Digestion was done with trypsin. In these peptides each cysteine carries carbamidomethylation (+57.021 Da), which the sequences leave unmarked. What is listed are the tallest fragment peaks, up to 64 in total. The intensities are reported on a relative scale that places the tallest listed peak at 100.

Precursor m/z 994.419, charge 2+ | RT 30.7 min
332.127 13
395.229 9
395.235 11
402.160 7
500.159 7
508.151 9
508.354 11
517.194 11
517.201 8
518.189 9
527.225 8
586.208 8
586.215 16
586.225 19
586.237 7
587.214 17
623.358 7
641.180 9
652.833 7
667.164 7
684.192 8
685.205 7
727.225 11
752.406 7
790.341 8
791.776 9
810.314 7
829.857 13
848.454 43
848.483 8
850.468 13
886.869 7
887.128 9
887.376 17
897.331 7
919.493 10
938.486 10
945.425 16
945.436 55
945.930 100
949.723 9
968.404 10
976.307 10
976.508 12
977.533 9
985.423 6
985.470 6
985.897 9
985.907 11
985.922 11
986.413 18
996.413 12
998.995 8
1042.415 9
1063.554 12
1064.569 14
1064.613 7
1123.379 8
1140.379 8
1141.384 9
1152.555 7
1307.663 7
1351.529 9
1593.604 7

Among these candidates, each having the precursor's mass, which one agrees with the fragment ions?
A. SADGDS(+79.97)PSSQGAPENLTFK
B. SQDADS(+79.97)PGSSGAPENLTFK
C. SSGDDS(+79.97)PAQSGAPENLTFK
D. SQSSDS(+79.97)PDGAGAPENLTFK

SQDADS(+79.97)PGSSGAPENLTFK, listed as B.

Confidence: high, 95%
Annotation: 395.229 [y3], 402.160 [b4], 500.159 [b5-NH3], 517.194 [b5], 586.208 [b6-H3PO4], 652.833 [y13++], 667.164 [b6-NH3], 684.192 [b6], 848.454 [y7], 886.869 [y17++], 919.493 [y8], 945.425 [p-H3PO4++], 976.508 [y9], 985.423 [p-H2O++], 985.907 [p-NH3++], 986.413 [p-NH3++ iso1], 1042.415 [b12-H3PO4], 1063.554 [y10], 1123.379 [b12-NH3], 1140.379 [b12], 1141.384 [b12 iso1], 1593.604 [b16]